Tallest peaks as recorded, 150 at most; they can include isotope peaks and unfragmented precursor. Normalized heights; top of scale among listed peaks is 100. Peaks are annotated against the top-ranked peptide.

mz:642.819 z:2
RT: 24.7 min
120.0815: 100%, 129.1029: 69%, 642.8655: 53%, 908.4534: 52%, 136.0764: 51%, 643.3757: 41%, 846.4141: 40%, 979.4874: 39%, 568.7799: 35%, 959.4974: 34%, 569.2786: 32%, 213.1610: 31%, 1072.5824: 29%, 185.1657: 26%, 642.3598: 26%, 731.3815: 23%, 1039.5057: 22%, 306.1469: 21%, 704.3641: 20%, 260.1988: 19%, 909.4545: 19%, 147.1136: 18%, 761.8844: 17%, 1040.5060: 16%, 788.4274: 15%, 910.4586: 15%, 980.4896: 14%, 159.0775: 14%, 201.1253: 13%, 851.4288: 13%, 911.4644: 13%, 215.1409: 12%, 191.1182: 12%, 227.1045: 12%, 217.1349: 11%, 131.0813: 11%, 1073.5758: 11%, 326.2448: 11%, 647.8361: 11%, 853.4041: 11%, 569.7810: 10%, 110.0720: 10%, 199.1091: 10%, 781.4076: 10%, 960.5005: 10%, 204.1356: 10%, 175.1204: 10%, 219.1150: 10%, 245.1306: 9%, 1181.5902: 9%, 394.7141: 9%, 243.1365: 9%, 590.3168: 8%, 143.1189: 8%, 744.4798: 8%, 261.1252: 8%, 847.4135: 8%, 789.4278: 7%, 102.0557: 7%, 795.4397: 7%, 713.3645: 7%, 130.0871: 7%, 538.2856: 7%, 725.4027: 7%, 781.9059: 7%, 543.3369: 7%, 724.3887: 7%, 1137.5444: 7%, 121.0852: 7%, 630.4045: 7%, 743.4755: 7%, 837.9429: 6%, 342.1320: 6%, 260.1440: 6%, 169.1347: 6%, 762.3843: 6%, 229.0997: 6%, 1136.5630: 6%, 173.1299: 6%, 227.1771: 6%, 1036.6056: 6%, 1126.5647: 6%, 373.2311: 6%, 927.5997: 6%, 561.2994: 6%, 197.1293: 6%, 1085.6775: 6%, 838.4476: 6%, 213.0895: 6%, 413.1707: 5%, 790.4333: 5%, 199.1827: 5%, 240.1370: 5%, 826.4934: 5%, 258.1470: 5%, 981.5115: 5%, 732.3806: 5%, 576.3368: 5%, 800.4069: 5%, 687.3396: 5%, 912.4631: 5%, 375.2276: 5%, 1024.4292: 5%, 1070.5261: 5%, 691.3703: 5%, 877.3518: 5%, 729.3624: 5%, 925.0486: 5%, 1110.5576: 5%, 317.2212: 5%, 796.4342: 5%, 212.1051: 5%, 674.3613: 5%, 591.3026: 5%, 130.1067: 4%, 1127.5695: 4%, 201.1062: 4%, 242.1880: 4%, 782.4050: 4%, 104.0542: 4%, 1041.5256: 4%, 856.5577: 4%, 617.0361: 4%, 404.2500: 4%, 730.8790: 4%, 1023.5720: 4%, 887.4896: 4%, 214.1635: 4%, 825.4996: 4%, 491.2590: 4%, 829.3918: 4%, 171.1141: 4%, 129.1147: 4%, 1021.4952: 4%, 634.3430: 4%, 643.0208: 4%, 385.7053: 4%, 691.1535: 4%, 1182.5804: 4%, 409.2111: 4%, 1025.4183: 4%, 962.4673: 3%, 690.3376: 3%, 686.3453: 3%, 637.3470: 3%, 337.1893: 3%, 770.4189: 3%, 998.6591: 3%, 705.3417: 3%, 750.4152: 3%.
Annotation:
y1 +K: 147.1136
y2 +G: 204.1356
y3 +L: 317.2212
y6 +GSE: 590.3168
y7 +N: 704.3641
y8 +F: 851.4288
y9 +G: 908.4534
y10 +A: 979.4874
y11 +F: 1126.5647
b2 +SA: 159.0775
b3 +F: 306.1469
y1-H2O: 129.1029
y1-NH3: 130.0871
y7-H2O: 686.3453
y7-NH3: 687.3396
y10-NH3: 962.4673
a2: 131.0813
imm E: 102.0557
imm F: 120.0815
imm F M+1: 121.0852
y1-H2O M+1: 130.1067
y9 M+1: 909.4545
y9 M+2: 910.4586
y9 M+3: 911.4644
y10 M+1: 980.4896
y11 M+1: 1127.5695
Peptide matches: {"SAFAGFNGSELGK": "high"}
Modifications: none; Elemental formula: C57H85N15O19; Monoisotopic mass: 1283.6146 Da; Explained intensity: 30%; Cleavages seen: 9 of 12; Organism: Acididesulfobacillus acetoxydans
Probably co-isolated: IVILDGNSLANR, 2+, precursor 642.87. Ions: y1 175.1204, b2 213.1610, b3 326.2448, y6 674.3613, y7 731.3815, y8 846.4141, y9 959.4974, y10 1072.5824

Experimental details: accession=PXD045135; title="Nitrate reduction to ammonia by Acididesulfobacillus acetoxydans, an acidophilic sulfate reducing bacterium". The sample analysed here came from Acididesulfobacillus acetoxydans. Sample details: strain: DSM 29876; material: cells; medium: anoxic basal medium with glycerol and yeast extract; time: mid-exponential phase; treatment: nitrate as electron acceptor (20 mM nitrate). Enzyme used for proteolysis: trypsin. The peptide ions were fragmented by HCD; the mass spectrometer was Orbitrap Exploris 480.